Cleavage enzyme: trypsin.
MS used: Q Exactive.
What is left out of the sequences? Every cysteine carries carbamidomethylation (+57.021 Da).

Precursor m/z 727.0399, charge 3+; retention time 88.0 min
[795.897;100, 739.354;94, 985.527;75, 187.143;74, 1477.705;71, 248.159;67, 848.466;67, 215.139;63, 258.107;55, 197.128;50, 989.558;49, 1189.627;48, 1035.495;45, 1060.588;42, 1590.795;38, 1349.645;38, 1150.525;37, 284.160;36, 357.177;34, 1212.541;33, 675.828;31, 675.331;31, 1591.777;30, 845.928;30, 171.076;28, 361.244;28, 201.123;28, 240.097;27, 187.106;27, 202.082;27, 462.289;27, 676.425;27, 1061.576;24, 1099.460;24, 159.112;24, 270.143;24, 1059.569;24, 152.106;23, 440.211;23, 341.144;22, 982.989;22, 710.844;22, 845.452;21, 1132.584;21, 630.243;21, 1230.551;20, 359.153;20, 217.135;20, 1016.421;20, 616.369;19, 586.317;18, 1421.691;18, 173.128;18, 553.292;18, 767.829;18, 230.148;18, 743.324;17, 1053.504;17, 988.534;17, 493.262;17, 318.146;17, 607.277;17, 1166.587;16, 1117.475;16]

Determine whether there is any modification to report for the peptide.
The answer is no.

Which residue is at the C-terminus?
Lysine (K).

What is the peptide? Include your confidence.
LTSSTVLGACGFHGDTLTLTK
Certainty: 99%

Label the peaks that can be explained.
| m/z | ion |
|---|---|
| 173.128 | TV-CO internal |
| 187.143 | a2+ |
| 197.128 | b2-H2O+ |
| 201.123 | TV internal |
| 215.139 | b2+ |
| 230.148 | y2-H2O+ |
| 248.159 | y2+ |
| 284.160 | b3-H2O+ |
| 361.244 | y3+ |
| 462.289 | y4+ |
| 493.262 | y9++ |
| 675.331 | y12++ |
| 675.828 | y12++ isotope |
| 676.425 | y6+ |
| 710.844 | y13++ |
| 739.354 | y14++ |
| 795.897 | y15++ |
| 848.466 | y8+ |
| 982.989 | y19++ |
| 985.527 | y9+ |
| 1132.584 | y10+ |
| 1189.627 | y11+ |
| 1349.645 | y12+ |
| 1477.705 | y14+ |
| 1590.795 | y15+ |